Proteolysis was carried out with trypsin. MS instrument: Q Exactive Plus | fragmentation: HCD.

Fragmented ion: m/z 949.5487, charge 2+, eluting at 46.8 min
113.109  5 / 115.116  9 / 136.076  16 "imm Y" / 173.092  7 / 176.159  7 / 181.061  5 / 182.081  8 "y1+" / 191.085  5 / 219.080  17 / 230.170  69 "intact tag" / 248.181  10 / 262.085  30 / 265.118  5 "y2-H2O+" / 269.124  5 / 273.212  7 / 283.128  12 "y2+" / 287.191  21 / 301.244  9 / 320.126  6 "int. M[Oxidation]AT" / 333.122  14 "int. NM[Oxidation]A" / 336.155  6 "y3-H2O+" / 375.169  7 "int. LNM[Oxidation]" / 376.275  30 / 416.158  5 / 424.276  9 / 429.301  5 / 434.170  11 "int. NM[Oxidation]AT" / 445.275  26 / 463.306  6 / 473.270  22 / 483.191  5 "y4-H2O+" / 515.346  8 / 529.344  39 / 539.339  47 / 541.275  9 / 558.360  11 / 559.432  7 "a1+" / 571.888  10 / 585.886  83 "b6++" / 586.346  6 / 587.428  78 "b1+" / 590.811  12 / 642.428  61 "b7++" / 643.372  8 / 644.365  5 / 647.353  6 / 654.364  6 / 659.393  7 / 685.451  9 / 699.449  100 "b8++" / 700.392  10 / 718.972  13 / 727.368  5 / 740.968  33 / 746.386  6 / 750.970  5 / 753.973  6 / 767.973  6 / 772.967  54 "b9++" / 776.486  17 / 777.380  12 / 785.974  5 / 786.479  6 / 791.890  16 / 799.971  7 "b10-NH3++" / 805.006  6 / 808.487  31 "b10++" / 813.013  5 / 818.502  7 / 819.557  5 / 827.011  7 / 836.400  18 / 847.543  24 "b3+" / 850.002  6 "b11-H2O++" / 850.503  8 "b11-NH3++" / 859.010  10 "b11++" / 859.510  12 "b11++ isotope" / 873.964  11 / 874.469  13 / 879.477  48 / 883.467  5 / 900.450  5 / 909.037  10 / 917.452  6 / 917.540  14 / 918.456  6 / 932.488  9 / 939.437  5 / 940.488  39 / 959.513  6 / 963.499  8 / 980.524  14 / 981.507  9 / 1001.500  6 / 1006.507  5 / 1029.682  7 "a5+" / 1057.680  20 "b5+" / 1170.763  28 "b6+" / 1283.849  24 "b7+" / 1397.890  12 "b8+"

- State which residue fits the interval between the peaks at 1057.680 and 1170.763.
  A residue mass of 113.084, that of leucine or isoleucine (L/I), matches the observed gap of 113.083.

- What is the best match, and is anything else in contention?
  [TMT6plex]-K[TMT6plex]PYPLLLNM[Oxidation]ATY (0.99)

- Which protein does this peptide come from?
  ABC transporter substrate-binding protein (DQK91_19555, A0A6P1ZEQ2), residues 140 to 151.

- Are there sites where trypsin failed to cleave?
  No, none.